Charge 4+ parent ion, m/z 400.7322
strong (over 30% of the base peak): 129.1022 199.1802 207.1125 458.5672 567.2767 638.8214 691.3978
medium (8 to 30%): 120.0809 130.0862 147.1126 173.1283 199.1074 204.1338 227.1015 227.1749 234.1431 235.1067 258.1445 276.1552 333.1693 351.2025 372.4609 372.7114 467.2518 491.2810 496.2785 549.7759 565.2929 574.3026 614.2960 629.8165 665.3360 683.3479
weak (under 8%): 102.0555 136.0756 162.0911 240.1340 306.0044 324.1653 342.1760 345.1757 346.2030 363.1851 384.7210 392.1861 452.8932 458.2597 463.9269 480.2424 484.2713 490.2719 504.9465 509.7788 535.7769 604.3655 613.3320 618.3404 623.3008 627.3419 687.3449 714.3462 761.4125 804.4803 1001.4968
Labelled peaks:
y1 147.1126
y2 234.1431
y3 363.1851
y4 491.2810
y5 604.3655
y6 691.3978
y6^2 346.2030
y7 804.4803
y13^3 463.9269
y14^3 496.2785
y14^4 372.4609
y1-18 129.1022
y1-17 130.0862
y3-18 345.1757
imm. E 102.0555
y14^4 M+1 372.7114
Best candidate: LPGRSPSTISLKESK, probability 0.99
PTMs: none; Formula: C69H122N20O23; Calculated mass: 1598.8992 Da; Share of listed intensity explained: 26%; Bonds covered: 9 of 14; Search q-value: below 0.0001; Protein: Protein piccolo (PCLO, Q9Y6V0); Organism: Homo sapiens; Observed mass: 1598.900 Da; Residues whose order the peaks leave open: G3-T8
Probable co-eluting peptide: SFSEFGK [z=2] - y2 204.1338, b2 235.1067, y3 351.2025, y4 480.2424, y5 567.2767, y6 714.3462

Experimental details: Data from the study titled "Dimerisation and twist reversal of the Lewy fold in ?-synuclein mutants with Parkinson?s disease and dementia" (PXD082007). Sample from Homo sapiens. Sample details: material: brain; extract: sarkosyl-insoluble fraction; clinical group: Parkinson's disease; method: label-free LC-MS/MS, Q Exactive Plus. The sample was digested using trypsin. The technique used to fragment the peptides was HCD.